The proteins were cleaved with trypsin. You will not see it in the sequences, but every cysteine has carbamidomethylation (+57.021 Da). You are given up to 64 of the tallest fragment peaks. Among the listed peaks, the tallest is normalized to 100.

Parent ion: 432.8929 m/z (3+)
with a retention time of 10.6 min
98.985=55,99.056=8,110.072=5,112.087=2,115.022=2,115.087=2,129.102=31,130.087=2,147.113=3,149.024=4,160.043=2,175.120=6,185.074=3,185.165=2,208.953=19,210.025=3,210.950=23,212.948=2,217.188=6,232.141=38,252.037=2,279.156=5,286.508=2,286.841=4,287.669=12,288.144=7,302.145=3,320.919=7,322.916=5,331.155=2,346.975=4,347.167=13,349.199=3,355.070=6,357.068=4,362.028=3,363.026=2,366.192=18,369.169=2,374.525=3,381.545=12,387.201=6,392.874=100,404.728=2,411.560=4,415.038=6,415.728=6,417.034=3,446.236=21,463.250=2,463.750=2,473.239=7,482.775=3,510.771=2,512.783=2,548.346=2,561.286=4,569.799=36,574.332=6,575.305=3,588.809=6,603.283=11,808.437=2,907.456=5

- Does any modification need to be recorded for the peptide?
  Yes (oxidation on M1).

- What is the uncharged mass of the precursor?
  1295.657 Da [(m/z − 1.00728) × 3].

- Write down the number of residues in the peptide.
  Its length is 11 residues.

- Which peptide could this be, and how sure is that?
  M(+15.99)NARPHKVDGR, near certain, 99%

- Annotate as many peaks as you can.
  y1 = 175.120, y2 = 232.141, y3 = 347.167, y4 = 446.236, y5 = 574.332, y5++ = 287.669, y7 = 808.437, y7++ = 404.728, y8++ = 482.775, y5-NH3++ = 279.156, precursor-CH4SO+++ = 411.560, imm H = 110.072, imm R-NH3 = 112.087

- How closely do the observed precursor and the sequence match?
  m/z (calc) = 432.8912; error = +4.0 ppm.